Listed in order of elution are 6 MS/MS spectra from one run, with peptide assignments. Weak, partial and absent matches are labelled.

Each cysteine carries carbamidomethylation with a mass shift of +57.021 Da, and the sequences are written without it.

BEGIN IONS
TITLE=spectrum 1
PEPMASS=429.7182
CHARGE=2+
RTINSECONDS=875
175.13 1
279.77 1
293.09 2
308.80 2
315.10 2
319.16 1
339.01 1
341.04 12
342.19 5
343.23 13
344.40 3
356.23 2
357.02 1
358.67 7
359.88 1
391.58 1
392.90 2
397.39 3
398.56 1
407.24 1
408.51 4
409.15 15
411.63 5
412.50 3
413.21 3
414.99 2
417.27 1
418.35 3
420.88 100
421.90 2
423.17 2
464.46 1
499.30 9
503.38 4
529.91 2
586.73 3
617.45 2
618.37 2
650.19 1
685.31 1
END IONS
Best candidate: QLNCPAR 0.45 or none of these 0.55
Matched peaks: y3 = 343.23; b3 = 356.23; p-H2O^2 = 420.88; b4-NH3 = 499.30; y4 = 503.38

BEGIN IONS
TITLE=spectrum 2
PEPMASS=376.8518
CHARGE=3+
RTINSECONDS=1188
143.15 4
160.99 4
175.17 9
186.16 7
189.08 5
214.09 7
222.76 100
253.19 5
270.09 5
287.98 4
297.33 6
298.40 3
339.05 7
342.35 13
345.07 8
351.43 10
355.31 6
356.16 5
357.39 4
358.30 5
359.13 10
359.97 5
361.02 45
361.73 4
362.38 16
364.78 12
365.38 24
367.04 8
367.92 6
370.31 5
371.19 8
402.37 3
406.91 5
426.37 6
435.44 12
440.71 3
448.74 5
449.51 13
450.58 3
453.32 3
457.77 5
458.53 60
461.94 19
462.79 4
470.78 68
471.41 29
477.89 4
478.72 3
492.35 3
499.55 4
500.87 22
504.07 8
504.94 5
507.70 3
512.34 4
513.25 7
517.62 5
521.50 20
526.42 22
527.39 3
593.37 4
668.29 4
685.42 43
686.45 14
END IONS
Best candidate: no reliable match

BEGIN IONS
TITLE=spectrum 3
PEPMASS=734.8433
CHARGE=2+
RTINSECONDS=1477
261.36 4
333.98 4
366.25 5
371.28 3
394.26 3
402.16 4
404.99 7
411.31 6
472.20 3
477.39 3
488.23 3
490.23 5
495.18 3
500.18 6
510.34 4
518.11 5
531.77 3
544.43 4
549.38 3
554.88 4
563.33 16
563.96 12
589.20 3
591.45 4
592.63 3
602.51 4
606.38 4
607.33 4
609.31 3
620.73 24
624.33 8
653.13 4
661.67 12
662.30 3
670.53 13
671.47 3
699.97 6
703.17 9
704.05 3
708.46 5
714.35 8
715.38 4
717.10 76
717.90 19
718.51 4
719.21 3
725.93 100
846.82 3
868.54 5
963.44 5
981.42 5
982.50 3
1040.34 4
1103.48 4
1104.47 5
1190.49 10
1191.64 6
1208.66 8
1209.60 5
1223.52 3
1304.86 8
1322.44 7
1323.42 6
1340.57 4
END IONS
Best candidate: QEETINGYLCNK 0.50 or none of these 0.50
Matched peaks: b4 = 488.23; y10^2 = 606.38; p-H2O^2 = 725.93; y7 = 868.54; y8 = 981.42; y8+i = 982.50; b10-H2O = 1190.49; b10 = 1208.66; b10+i = 1209.60; y11 = 1340.57

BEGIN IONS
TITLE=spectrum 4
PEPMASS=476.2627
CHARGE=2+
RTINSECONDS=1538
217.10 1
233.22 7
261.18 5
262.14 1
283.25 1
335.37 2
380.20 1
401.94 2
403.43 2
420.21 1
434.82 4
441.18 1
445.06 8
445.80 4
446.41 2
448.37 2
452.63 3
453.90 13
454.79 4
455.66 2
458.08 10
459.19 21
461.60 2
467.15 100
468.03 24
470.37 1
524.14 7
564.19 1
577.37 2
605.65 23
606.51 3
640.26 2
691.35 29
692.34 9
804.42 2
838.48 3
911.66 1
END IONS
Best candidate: LFNELSTK 0.85 or none of these 0.15
PTMs: none | Share of listed intensity explained: 51% | Protein's organism: Trypanosoma brucei | Order not fixed by the main ion series: L5-K8
Matched peaks: a2 = 233.22; b2 = 261.18; y4 = 448.37; p-H2O^2 = 467.15; y5 = 577.37; y6 = 691.35; y6+i = 692.34; y7 = 838.48

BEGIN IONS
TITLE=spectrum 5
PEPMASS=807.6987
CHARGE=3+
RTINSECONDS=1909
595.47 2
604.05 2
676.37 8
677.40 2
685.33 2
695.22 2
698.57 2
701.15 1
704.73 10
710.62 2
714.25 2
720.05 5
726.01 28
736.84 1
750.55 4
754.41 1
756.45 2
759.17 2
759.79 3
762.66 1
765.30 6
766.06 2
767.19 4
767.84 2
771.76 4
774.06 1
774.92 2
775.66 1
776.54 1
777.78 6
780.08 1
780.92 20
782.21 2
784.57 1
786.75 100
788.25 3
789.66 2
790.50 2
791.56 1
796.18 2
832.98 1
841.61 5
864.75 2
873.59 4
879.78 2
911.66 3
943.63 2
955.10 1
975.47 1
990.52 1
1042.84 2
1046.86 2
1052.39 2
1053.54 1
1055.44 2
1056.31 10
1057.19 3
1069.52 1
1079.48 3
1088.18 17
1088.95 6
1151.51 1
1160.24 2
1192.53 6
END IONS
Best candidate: unassigned

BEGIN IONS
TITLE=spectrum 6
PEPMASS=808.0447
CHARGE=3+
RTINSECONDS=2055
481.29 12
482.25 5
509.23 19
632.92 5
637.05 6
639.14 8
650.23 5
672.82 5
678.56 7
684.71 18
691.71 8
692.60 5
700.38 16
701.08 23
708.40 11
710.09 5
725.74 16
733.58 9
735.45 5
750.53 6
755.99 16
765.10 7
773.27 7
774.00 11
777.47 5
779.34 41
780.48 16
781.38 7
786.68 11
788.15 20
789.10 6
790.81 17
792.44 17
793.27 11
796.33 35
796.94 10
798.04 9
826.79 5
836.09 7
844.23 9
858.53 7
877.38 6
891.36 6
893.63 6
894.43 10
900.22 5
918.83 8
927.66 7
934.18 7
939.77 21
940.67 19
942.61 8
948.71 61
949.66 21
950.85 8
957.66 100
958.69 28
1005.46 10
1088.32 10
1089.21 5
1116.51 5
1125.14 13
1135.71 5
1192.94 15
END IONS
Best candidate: no reliable match

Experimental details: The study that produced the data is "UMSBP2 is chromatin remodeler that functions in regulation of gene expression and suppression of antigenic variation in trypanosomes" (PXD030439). The biological source of the sample is Trypanosoma brucei. Sample conditions: material: cell lysate; treatment: affinity pull-down with TbUMSBP2 bait; extract: high-salt eluate, SDS-PAGE gel band, tryptic digest. Protease for the digest: trypsin. Note that the data were acquired on LTQ Orbitrap with CID fragmentation. The fragment scans are low resolution (about ±0.5 m/z).